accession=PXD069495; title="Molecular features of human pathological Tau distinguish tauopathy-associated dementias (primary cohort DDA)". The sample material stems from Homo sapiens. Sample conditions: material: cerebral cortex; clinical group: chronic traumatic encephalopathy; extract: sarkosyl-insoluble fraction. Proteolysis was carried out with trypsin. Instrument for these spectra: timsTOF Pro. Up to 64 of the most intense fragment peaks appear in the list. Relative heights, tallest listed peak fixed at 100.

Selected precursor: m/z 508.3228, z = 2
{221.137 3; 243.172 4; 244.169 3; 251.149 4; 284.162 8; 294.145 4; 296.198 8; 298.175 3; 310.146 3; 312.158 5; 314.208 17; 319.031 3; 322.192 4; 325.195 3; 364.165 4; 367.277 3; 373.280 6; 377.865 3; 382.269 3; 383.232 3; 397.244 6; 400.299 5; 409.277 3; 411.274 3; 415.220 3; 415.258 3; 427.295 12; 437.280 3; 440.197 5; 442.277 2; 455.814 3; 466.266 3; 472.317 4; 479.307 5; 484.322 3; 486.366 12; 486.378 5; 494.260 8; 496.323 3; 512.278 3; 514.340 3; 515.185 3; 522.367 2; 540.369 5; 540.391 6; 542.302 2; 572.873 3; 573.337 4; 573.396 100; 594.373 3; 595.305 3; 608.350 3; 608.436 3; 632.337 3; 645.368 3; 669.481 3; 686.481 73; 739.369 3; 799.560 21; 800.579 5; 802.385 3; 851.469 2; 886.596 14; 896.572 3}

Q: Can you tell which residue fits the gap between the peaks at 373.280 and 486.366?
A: Taking the difference yields 113.086, in agreement with leucine or isoleucine (L/I), residue mass 113.084.

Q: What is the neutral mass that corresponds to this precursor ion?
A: That works out to 1014.631 Da: (m/z − 1.00728) × 2.

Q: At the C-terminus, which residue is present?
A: Residue: lysine (K).

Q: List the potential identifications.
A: ESILSLLIK 0.99

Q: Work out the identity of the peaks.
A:
y_2-17 243.17
int. SIL-18 296.20
b_3-18 312.16
int. SIL 314.21
y_3 373.28
y_4 486.37
y_5 573.40
y_6 686.48
y_7 799.56
y_8 886.60

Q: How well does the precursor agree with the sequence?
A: Theory gives m/z 508.3235; the error is then -1.4 ppm.

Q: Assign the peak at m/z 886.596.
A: m/z 886.596 corresponds to y_8, i.e. the last 8 residues (SILSLLIK), charge 1+.

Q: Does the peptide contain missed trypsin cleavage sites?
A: No, none.